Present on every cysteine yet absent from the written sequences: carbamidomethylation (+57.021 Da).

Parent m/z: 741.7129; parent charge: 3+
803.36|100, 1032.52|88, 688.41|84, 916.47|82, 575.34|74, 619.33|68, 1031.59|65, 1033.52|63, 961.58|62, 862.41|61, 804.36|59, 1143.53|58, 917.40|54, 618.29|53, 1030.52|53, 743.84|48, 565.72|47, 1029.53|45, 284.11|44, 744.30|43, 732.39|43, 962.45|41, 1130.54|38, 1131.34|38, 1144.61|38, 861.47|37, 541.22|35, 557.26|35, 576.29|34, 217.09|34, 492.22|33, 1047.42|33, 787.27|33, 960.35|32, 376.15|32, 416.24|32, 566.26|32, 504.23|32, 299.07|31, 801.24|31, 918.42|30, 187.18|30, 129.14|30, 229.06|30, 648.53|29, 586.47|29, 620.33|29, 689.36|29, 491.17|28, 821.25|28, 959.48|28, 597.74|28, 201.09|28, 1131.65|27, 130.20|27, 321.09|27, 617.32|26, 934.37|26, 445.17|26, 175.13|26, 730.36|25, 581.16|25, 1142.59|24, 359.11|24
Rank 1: LTEM[+15.9949]EKDALM[+15.9949]ILDLAQTQK
How sure: secure
Chemical formula: C94H163N23O34S2; Error: -0.2 ppm; Intensity explained: 32%; Bond coverage: 10 of 18; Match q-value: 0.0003; From protein: Nephrocystin 3-like N-terminal domain-containing protein (Tery_3205, Q10ZJ9); Protein positions: 76-94; Neutral mass: 2222.117 Da; Residues the ladder does not order: L1-M4, E5-A8, T17-K19
What each peak is:
ion	m/z
a2	187.18
y3-NH3	359.11
y3	376.15
b4	491.17
y4	504.23
y5	575.34
y5+i	576.29
b10^2	597.74
y6	688.41
y6+i	689.36
b6-H2O	730.36
y7	803.36
y7+i	804.36
y8	916.47
y8+i	917.40
b8	934.37
y9	1029.53
b9	1047.42

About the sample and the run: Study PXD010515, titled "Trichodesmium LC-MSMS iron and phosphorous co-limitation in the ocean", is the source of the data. Sample species: Trichodesmium erythraeum IMS101. Conditions of this sample: strain: IMS101. For digestion, trypsin was used. What were the spectra measured on? Orbitrap Fusion. Fragment m/z values are accurate only to about 0.5.